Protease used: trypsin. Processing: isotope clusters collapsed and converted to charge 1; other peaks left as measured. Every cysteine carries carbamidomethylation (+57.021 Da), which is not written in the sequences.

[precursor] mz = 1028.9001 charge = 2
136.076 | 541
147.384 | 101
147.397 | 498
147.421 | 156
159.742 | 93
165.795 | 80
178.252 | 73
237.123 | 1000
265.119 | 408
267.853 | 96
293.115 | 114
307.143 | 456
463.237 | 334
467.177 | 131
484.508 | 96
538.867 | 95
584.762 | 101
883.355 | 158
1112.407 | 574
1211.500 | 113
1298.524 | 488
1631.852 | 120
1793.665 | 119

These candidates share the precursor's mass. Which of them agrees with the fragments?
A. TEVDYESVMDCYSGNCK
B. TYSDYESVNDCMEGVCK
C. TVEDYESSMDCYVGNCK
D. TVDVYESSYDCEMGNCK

Answer: B, TYSDYESVNDCMEGVCK. Tally of matched b and y ions: 1 for A, 8 for B, 1 for C and 1 for D.

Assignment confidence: 0.99
Fragment ions:
  136.076 Imm-Y
  237.123 a_2
  265.119 b_2
  293.115 internal YE
  307.143 y_2
  463.237 y_4
  467.177 b_4
  883.355 y_7
  1112.407 y_9
  1211.500 y_10
  1298.524 y_11